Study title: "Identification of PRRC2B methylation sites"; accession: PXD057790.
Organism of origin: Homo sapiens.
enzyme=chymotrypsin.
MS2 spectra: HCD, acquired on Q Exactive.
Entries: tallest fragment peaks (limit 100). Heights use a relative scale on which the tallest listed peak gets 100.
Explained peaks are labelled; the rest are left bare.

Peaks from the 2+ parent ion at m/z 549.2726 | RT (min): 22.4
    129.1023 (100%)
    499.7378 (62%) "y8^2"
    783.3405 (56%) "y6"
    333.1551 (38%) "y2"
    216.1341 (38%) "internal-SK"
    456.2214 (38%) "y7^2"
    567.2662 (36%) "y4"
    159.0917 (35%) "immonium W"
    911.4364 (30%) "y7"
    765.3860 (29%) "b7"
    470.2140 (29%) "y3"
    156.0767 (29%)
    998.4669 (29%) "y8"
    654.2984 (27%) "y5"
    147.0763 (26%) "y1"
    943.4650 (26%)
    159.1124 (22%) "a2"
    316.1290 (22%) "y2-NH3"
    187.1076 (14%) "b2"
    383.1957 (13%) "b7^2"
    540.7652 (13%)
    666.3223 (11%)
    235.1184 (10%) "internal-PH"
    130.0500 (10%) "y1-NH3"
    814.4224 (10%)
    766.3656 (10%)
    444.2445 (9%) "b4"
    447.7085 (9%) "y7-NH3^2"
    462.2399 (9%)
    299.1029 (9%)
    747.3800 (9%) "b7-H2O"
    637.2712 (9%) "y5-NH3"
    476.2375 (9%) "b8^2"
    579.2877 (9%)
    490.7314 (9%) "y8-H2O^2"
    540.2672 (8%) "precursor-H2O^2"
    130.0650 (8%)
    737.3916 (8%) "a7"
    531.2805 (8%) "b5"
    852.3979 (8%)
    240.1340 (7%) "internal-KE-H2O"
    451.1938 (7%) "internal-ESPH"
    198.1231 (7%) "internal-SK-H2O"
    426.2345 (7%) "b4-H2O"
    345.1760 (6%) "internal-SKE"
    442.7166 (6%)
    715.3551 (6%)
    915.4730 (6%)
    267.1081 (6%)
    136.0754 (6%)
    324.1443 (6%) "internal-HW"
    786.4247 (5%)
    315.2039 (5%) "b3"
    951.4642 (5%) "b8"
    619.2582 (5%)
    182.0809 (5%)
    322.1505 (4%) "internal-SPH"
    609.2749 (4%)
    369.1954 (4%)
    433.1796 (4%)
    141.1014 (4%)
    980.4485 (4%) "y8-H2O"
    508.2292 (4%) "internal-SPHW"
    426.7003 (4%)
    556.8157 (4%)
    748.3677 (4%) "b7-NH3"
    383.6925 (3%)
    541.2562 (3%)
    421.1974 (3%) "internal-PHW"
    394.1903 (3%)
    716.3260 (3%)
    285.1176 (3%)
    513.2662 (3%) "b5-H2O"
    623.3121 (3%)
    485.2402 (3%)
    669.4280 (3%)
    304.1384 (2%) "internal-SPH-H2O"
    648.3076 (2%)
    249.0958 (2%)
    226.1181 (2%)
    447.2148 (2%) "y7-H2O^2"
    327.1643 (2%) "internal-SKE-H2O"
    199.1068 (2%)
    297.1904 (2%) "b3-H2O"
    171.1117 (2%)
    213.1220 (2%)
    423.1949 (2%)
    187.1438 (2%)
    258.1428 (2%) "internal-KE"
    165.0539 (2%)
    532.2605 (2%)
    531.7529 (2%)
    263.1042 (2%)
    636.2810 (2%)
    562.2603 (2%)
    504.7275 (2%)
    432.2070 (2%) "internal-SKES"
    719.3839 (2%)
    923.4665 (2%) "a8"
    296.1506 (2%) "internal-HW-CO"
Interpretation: VSKESPHWQ
Reliability: almost certain
Modified residues: none
Elemental formula: C49H72N14O15
Calculated mass: 1096.5302 Da
Precursor error: +0.4 ppm
Bond coverage: 8 of 8
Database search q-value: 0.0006
Species: Homo sapiens
Measured neutral mass: 1096.531 Da
Specificity: one end was not made by the enzyme